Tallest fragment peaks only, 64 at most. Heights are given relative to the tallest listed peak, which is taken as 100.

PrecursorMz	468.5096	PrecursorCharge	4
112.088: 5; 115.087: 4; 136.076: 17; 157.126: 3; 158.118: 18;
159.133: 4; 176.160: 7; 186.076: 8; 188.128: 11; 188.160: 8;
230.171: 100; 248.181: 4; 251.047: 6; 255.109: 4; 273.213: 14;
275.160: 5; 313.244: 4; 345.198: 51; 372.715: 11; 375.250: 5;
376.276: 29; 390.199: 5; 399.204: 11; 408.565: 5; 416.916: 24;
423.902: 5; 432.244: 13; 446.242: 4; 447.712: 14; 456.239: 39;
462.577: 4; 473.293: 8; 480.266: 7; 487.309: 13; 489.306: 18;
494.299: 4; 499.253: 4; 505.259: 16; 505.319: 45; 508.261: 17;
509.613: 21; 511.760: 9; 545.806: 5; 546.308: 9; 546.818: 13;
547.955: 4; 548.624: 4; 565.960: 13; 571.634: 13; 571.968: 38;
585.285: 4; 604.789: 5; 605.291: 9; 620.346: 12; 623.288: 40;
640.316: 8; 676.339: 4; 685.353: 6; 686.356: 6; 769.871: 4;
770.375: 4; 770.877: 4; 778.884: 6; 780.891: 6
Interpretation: [TMT6plex]-DYDRDK[TMT6plex]DEK[TMT6plex] 0.99
Modified residues: a TMT 6/10/11-plex tag on the N-terminus, a TMT 6/10/11-plex tag on K6 and a TMT 6/10/11-plex tag on K9
Precursor error: +2.8 ppm
Matched intensity: 59%
Bonds covered: 8 of 8
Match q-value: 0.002
Taxon: Mus musculus
Measured neutral mass: 1870.009 Da
Annotation: {"230.171": "whole tag", "345.198": "b1", "505.319": "y2", "623.288": "b3", "456.239": "b7³⁺", "376.276": "y1", "416.916": "y6³⁺", "509.613": "y8³⁺", "489.306": "y4²⁺", "508.261": "b2", "136.076": "Y immonium", "447.712": "b5²⁺", "546.818": "y5²⁺", "487.309": "y2-H2O", "620.346": "y3", "473.293": "internal DK[TMT6plex]", "480.266": "a2", "112.088": "R-NH3 immonium", "390.199": "b4²⁺", "499.253": "b8³⁺"}

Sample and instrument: The sample derives from Mus musculus. Proteome profiling of tibialis anterior muscle from wild-type C57BL/6 mice and two dystrophin-deficient Duchenne muscular dystrophy models (mdx and mdx52) at three ages, with three mice per group. Each age was analysed as one TMT10 set containing all three genotypes, then fractionated by peptide isoelectric focusing. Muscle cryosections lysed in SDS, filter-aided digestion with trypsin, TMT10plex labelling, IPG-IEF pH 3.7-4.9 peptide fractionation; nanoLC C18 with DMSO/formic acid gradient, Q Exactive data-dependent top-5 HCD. Experimental condition: strain: C57BL/6 background; material: tibialis anterior muscle; health: mixed: healthy and Duchenne muscular dystrophy models; time: 80 weeks of age; multiplexed genotypes: wild type, mdx, mdx52 (3 mice each); fraction: IEF fraction 41. Protease for the digest: trypsin. Setup: Q Exactive, HCD.